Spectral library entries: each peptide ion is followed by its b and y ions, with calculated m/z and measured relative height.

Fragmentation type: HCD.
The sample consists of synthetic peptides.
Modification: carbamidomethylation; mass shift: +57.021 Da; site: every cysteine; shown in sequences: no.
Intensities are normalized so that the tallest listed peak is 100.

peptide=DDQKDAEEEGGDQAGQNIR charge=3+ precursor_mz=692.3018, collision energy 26
175.119 = 13 "y1"
231.061 = 5 "b2"
265.656 = 1 "y4²⁺"
288.203 = 7 "y2"
294.167 = 1 "y5²⁺"
329.685 = 3 "y6²⁺"
359.120 = 10 "b3"
393.714 = 8 "y7²⁺"
401.664 = 1 "b7²⁺"
402.246 = 16 "y3"
451.228 = 5 "y8²⁺"
466.186 = 6 "b8²⁺"
479.739 = 4 "y9²⁺"
508.249 = 10 "y10²⁺"
530.305 = 11 "y4"
530.707 = 8 "b9²⁺"
559.218 = 6 "b10²⁺"
572.771 = 6 "y11²⁺"
587.326 = 100 "y5"
587.728 = 4 "b11²⁺"
602.242 = 5 "b5"
637.292 = 4 "y12²⁺"
645.242 = 13 "b12²⁺"
658.363 = 66 "y6"
673.279 = 12 "b6"
701.813 = 1 "y13²⁺"
709.271 = 13 "b13²⁺"
744.790 = 27 "b14²⁺"
773.300 = 1 "b15²⁺"
786.422 = 20 "y7"
802.321 = 21 "b7"
837.330 = 2 "b16²⁺"
858.893 = 3 "y16²⁺"
894.351 = 3 "b17²⁺"
901.449 = 8 "y8"
922.922 = 1 "y17²⁺"
931.364 = 20 "b8"
950.893 = 3 "b18²⁺"
958.470 = 7 "y9"
1015.492 = 14 "y10"
1060.406 = 15 "b9"
1117.428 = 6 "b10"
1144.534 = 3 "y11"
1174.449 = 4 "b11"
1289.476 = 7 "b12"
1417.535 = 1 "b13"

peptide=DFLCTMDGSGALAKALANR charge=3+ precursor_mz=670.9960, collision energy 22
175.119 = 1 "y1"
263.103 = 38 "b2"
289.162 = 1 "y2"
360.199 = 1 "y3"
376.187 = 22 "b3"
428.772 = 1 "y8²⁺"
492.801 = 1 "y10²⁺"
536.217 = 7 "b4"
536.317 = 2 "y11²⁺"
544.320 = 1 "y5"
564.828 = 11 "y12²⁺"
622.341 = 22 "y13²⁺"
637.265 = 2 "b5"
672.415 = 1 "y6"
687.862 = 32 "y14²⁺"
738.385 = 74 "y15²⁺"
768.305 = 2 "b6"
818.401 = 100 "y16²⁺"
874.943 = 33 "y17²⁺"
883.332 = 1 "b7"

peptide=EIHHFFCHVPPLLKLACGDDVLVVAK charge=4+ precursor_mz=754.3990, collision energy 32
147.113 = 16 "y1"
218.150 = 24 "y2"
317.218 = 16 "y3"
380.193 = 11 "b3"
416.287 = 11 "y4"
517.252 = 7 "b4"
538.276 = 7 "y10²⁺"
554.743 = 47 "b8²⁺"
603.350 = 53 "y17³⁺"
604.277 = 22 "b9²⁺"
664.320 = 8 "b5"
814.414 = 6 "b13²⁺"
855.995 = 19 "y16²⁺"
904.521 = 100 "y17²⁺"
915.515 = 15 "y9"
971.419 = 28 "b7"
1075.545 = 14 "y10"
1108.478 = 16 "b8"
1146.582 = 18 "y11"
1207.547 = 17 "b9"
1259.666 = 7 "y12"

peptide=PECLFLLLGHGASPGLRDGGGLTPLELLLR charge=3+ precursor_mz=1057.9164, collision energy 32
175.119 = 16 "y1"
227.103 = 16 "b2"
387.133 = 48 "b3"
500.217 = 26 "b4"
514.371 = 9 "y4"
647.286 = 22 "b5"
760.370 = 29 "b6"
853.551 = 3 "y7"
873.454 = 20 "b7"
889.020 = 17 "y17²⁺"
932.536 = 9 "y18²⁺"
967.501 = 3 "b18²⁺"
986.538 = 7 "b8"
996.565 = 39 "y20²⁺"
1043.559 = 7 "b9"
1065.095 = 30 "y21²⁺"
1093.606 = 100 "y22²⁺"
1150.148 = 60 "y23²⁺"
1180.618 = 6 "b10"
1206.690 = 45 "y24²⁺"
1238.747 = 8 "y12"
1263.232 = 35 "y25²⁺"
1308.677 = 5 "b12"
1329.689 = 3 "b26²⁺"
1336.766 = 28 "y26²⁺"
1393.308 = 4 "y27²⁺"
1395.709 = 4 "b13"
1473.323 = 7 "y28²⁺"

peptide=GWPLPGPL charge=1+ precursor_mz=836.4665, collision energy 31
229.155 = 20 "y2"
244.108 = 7 "b2"
286.176 = 6 "y3"
341.161 = 16 "b3"
383.229 = 100 "y4"
454.245 = 3 "b4"
496.313 = 1 "y5"
551.298 = 1 "b5"
593.366 = 14 "y6"
608.319 = 2 "b6"

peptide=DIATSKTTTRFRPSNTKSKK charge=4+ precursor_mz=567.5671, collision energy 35
147.113 = 15 "y1"
229.118 = 23 "b2"
275.208 = 2 "y2"
300.155 = 5 "b3"
362.240 = 2 "y3"
401.203 = 1 "b4"
445.259 = 1 "y8²⁺"
551.313 = 2 "y14³⁺"
594.011 = 2 "y15³⁺"
596.844 = 1 "y10²⁺"
623.022 = 13 "y16³⁺"
656.704 = 35 "y17³⁺"
665.020 = 1 "b18³⁺"
680.383 = 100 "y18³⁺"
707.719 = 3 "b19³⁺"
826.466 = 1 "y14²⁺"
934.029 = 1 "y16²⁺"

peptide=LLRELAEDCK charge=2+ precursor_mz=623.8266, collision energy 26
147.113 = 9 "y1"
227.175 = 1 "b2"
307.143 = 86 "y2"
383.277 = 3 "b3"
422.170 = 13 "y3"
470.759 = 1 "b8²⁺"
510.743 = 1 "y8²⁺"
512.319 = 2 "b4"
550.774 = 1 "b9²⁺"
551.213 = 4 "y4"
567.285 = 3 "y9²⁺"
622.250 = 5 "y5"
625.403 = 7 "b5"
696.440 = 7 "b6"
735.334 = 3 "y6"
825.483 = 18 "b7"
864.377 = 3 "y7"
940.510 = 100 "b8"
1020.478 = 1 "y8"
1100.541 = 13 "b9"